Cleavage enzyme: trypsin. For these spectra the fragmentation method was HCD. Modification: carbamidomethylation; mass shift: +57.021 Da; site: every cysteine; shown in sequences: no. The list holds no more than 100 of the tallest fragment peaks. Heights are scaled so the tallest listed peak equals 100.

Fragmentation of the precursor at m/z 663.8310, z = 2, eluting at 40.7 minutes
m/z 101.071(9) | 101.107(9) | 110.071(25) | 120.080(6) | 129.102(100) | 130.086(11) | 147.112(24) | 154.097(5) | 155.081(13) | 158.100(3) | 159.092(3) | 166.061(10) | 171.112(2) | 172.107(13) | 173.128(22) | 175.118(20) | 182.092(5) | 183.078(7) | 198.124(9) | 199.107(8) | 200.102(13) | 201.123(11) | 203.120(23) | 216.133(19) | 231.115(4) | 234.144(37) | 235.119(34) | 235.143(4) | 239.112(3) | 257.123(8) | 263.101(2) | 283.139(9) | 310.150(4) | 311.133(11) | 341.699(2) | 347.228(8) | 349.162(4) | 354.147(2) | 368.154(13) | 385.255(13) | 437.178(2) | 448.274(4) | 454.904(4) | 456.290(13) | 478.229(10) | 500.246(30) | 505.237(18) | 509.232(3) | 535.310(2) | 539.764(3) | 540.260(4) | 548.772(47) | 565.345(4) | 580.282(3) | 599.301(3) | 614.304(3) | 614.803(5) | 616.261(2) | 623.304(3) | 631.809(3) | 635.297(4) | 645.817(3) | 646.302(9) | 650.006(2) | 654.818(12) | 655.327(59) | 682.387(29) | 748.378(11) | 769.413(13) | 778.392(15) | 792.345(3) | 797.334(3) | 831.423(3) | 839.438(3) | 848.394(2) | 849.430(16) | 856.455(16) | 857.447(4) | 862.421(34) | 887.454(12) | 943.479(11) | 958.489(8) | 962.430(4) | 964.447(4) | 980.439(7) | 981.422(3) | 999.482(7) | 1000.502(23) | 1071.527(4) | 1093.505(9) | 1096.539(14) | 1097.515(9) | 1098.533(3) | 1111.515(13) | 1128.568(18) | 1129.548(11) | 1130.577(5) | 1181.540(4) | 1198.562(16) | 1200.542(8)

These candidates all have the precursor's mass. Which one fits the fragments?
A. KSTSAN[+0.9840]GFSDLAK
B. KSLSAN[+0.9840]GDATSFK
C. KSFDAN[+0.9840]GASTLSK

Candidate C, KSFDAN[+0.9840]GASTLSK. A count of matched b and y ions gives 4 for A, 4 for B and 15 for C.

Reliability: 0.99
Peak assignments: y1-H2O+ (129.102), prec-NH3++ (655.327), y2+ (234.144), y1+ (147.112), b2+ (216.133), y9+ (849.430), y12+ (1198.562), y8+ (778.392), y11+ (1111.515), prec-H2O++ (654.818), y1-NH3+ (130.086), b4+ (478.229), b2-H2O+ (198.124), b11+ (1093.505), a1+ (101.107), y3+ (347.228), b2-NH3+ (199.107), b10+ (980.439), immonium F (120.080), b10-H2O+ (962.430), y10+ (964.447), y12-NH3+ (1181.540), y4+ (448.274), b8+ (792.345), y9-H2O+ (831.423), y5+ (535.310)